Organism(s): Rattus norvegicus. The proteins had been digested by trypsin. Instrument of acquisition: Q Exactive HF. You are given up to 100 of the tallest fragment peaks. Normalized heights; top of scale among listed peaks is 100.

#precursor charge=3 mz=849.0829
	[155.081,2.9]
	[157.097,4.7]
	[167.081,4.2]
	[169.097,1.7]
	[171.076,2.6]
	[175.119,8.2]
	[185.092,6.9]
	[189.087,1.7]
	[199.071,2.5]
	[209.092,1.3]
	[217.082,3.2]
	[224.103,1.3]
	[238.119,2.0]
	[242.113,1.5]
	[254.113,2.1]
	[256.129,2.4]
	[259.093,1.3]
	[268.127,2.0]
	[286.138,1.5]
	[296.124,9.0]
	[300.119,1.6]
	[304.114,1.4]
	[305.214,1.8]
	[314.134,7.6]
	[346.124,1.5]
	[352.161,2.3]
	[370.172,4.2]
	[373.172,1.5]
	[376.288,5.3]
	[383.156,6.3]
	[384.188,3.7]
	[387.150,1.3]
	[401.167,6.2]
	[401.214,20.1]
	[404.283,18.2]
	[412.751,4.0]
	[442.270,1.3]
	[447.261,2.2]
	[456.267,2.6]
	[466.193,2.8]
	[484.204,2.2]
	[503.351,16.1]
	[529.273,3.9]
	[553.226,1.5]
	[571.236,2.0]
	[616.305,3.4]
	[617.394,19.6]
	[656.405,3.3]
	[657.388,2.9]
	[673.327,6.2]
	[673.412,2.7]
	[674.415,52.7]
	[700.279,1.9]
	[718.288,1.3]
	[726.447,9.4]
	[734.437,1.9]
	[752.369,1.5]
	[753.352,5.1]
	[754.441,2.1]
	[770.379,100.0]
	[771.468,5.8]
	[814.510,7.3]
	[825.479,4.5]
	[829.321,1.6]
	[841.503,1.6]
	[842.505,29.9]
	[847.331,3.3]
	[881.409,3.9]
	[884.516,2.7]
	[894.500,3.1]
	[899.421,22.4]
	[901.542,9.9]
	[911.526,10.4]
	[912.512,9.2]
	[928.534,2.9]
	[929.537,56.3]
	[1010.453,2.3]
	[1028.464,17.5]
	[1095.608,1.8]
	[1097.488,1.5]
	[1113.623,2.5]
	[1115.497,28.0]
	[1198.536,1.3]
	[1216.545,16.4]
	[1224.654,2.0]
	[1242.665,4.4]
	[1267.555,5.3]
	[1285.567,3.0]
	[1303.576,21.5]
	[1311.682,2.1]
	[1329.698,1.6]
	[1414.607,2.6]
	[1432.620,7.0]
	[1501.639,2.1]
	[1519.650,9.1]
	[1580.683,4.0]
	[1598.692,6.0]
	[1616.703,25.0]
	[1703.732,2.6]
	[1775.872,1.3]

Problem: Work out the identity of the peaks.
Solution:
m/z 155.081: internal GP
m/z 157.097: internal SP-CO
m/z 167.081: internal SP-H2O
m/z 169.097: internal PA
m/z 171.076: internal ST-H2O
m/z 175.119: y(1)
m/z 185.092: internal SP
m/z 189.087: internal ST
m/z 199.071: internal SE-H2O
m/z 217.082: internal SE
m/z 224.103: internal PGS-H2O
m/z 238.119: internal PAS-H2O
m/z 242.113: internal PGS
m/z 256.129: internal PAS
m/z 259.093: internal EE
m/z 296.124: internal PSE-H2O
m/z 304.114: internal SES
m/z 305.214: intact tag
m/z 314.134: internal PSE
m/z 346.124: internal SEE
m/z 370.172: internal PGSQ
m/z 376.288: a(1)
m/z 384.188: y(3)-NH3
m/z 401.167: internal SPSE
m/z 401.214: y(3)
m/z 404.283: b(1)
m/z 503.351: b(2)
m/z 529.273: y(4)
m/z 616.305: y(5)
m/z 617.394: b(3)
m/z 656.405: b(4)-H2O
m/z 657.388: b(4)-NH3
m/z 673.327: y(6)
m/z 674.415: b(4)
m/z 752.369: y(7)-H2O
m/z 753.352: y(7)-NH3
m/z 754.441: b(5)-NH3
m/z 770.379: y(7)
m/z 771.468: b(5)
m/z 814.510: a(6)
m/z 825.479: b(6)-NH3
m/z 842.505: b(6)
m/z 881.409: y(8)-H2O
m/z 899.421: y(8)
m/z 901.542: a(7)
m/z 911.526: b(7)-H2O
m/z 912.512: b(7)-NH3
m/z 929.537: b(7)
m/z 1010.453: y(9)-H2O
m/z 1028.464: y(9)
m/z 1095.608: b(9)-H2O
m/z 1097.488: y(10)-H2O
m/z 1113.623: b(9)
m/z 1115.497: y(10)
m/z 1198.536: y(11)-H2O
m/z 1216.545: y(11)
m/z 1224.654: b(10)-H2O
m/z 1242.665: b(10)
m/z 1285.567: y(12)-H2O
m/z 1303.576: y(12)
m/z 1311.682: b(11)-H2O
m/z 1329.698: b(11)
m/z 1414.607: y(13)-H2O
m/z 1432.620: y(13)
m/z 1501.639: y(14)-H2O
m/z 1519.650: y(14)
m/z 1598.692: y(15)-H2O
m/z 1616.703: y(15)
m/z 1703.732: y(16)
m/z 1775.872: b(15)

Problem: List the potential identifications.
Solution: [TMTpro]-VVNGPASPSESTSEEPGSQPER, confident

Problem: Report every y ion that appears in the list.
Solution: y1, y3, y4, y5, y6, y7, y8, y9, y10, y11, y12, y13, y14, y15 and y16.

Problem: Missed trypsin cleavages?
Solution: There are none.